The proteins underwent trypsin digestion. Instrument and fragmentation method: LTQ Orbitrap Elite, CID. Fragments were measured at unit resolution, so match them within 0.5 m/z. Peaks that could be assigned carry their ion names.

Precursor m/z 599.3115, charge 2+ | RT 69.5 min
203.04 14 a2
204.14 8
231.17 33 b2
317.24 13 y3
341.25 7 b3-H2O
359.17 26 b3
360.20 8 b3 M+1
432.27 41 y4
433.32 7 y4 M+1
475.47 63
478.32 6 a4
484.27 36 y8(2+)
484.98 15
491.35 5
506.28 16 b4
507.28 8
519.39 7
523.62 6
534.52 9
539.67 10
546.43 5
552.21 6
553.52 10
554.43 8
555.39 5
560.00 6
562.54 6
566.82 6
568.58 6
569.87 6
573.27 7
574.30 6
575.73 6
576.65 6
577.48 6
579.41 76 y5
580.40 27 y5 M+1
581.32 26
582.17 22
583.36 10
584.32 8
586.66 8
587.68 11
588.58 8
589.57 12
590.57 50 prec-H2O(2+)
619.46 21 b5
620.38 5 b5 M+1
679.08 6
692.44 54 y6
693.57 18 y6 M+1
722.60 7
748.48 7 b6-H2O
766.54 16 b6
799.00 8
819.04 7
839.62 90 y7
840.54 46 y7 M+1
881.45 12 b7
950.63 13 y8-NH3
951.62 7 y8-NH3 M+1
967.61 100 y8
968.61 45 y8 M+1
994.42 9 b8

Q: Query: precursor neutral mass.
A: Taking the proton mass 1.00728 off the m/z and then multiplying by 2 gives 1196.608 Da.

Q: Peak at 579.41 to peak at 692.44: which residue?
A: Measured gap 113.03 versus residue mass 113.08: a match to leucine or isoleucine (L/I).

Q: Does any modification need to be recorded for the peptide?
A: None.

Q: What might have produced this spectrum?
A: TEQFLFDLGK [very high]

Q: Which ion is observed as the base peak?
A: The peak at m/z 967.61 is assigned to y8, which represents the last 8 residues (QFLFDLGK), charge 1+.

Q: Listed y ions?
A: y3, y4, y5, y6, y7 and y8.

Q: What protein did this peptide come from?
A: Membrane protein (yhhT_3, A0AAX3H1T9), residues 113 to 122.

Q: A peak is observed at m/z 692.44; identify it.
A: m/z: 692.44 | Ion: y6 | Description: the last 6 residues (LFDLGK), charge 1+